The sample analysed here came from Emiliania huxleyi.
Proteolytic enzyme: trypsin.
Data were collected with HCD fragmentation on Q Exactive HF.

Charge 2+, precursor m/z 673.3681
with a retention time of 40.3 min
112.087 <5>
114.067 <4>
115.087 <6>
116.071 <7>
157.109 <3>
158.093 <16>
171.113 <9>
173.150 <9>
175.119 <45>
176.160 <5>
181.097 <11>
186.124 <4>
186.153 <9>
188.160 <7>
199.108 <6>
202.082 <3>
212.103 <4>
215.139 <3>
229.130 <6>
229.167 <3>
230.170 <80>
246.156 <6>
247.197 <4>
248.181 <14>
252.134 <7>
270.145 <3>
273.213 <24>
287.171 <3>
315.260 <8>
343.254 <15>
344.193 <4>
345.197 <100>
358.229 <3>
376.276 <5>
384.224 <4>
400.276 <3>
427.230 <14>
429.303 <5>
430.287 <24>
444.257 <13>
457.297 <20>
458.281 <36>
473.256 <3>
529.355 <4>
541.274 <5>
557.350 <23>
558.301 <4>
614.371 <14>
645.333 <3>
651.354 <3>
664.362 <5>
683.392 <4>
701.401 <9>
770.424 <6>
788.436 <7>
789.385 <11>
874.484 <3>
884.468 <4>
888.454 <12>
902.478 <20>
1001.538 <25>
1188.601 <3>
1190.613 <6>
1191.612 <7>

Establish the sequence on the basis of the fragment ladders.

The precursor is at m/z 673.3681, its charge is 2+, and its neutral mass is 1344.722 Da.

y series, C-terminal residue first, counted from water plus a proton (19.018):
y1 175.119: +156.101 = R
y2 246.156: +71.037 = A
y4 444.257: +198.101 = maybe P + T; order not shown
y5 558.301: +114.044 = N
y6 645.333: +87.032 = S
y8 789.385: +144.052 = maybe G + S; order not shown
y9 888.454: +99.069 = V
y10 1001.538: +113.084 = L/I
From the last y ion to the intact peptide (MH+): 344.19 = D with the terminal +229.16

b series | from N-terminus | start H+ (1.007):
b1 345.197: +344.190 = D with the terminal +229.16
b2 458.281: +113.084 = L/I
b3 557.350: +99.069 = V
b4 614.371: +57.021 = G
b5 701.401: +87.030 = S
b6 788.436: +87.035 = S
b7 902.478: +114.042 = N

Result: [TMT6plex]-DLVGSSN[gap 198.101]AR, incomplete where a mass is shown. Read L as L or I.

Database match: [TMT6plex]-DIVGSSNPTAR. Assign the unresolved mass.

PT weighs 198.100, for the gap of 198.101.
Total: 1344.720 Da calculated, 1344.722 Da from the precursor.

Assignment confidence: 99%
Peak annotations: [(112.087, "immonium R-NH3"), (157.109, "y1-H2O"), (158.093, "y1-NH3"), (171.113, "PT-CO internal"), (175.119, "y1"), (181.097, "PT-H2O internal"), (199.108, "PT internal"), (202.082, "SN internal"), (212.103, "NP internal"), (229.130, "y2-NH3"), (230.170, "intact tag"), (246.156, "y2"), (252.134, "PTA-H2O internal"), (270.145, "PTA internal"), (345.197, "b1"), (427.230, "y4-NH3"), (430.287, "a2"), (444.257, "y4"), (458.281, "b2"), (529.355, "a3"), (541.274, "y5-NH3"), (557.350, "b3"), (558.301, "y5"), (614.371, "b4"), (645.333, "y6"), (664.362, "parent-H2O++"), (683.392, "b5-H2O"), (701.401, "b5"), (770.424, "b6-H2O"), (788.436, "b6"), (789.385, "y8"), (874.484, "a7"), (884.468, "b7-H2O"), (888.454, "y9"), (902.478, "b7"), (1001.538, "y10")]